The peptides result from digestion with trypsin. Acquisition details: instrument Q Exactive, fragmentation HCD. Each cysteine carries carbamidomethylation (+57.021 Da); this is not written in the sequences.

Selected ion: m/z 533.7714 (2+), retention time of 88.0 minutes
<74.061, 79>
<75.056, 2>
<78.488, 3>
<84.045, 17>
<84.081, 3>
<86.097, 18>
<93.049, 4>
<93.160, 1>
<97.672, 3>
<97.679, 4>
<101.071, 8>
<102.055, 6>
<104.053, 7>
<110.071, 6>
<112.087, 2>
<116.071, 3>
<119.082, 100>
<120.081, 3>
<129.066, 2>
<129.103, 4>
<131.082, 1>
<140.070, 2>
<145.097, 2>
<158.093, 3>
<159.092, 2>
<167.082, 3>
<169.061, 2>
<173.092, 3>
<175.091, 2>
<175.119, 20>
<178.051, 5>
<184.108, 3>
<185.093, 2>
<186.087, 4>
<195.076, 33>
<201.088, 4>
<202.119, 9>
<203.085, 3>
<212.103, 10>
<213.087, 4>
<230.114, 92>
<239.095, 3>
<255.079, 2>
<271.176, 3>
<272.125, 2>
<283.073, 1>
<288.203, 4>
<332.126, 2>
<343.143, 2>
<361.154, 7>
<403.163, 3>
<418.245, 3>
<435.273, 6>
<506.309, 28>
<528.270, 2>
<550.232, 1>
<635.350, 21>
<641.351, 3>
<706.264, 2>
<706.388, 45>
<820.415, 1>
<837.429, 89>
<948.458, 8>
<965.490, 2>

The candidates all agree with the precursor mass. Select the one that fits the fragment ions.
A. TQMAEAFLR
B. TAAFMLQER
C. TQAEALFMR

Best fit: A
Ion matches (b and y): 10 for A, 3 for B and 4 for C.

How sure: 99%
What each peak is:
  74.061 a(1)
  84.045 imm(E-H2O)
  86.097 imm(L/I)
  101.071 imm(Q)
  102.055 imm(E)
  104.053 imm(M)
  112.087 imm(R-NH3)
  120.081 imm(F)
  158.093 y(1)-NH3
  173.092 internal-AE-CO
  175.091 internal-MA-CO
  175.119 y(1)
  201.088 internal-AE
  202.119 a(2)
  203.085 internal-MA
  212.103 b(2)-H2O
  213.087 b(2)-NH3
  230.114 b(2)
  271.176 y(2)-NH3
  272.125 internal-AEA
  288.203 y(2)
  332.126 internal-MAE
  343.143 b(3)-H2O
  361.154 b(3)
  403.163 internal-MAEA
  418.245 y(3)-NH3
  435.273 y(3)
  506.309 y(4)
  635.350 y(5)
  706.388 y(6)
  837.429 y(7)
  948.458 y(8)-NH3
  965.490 y(8)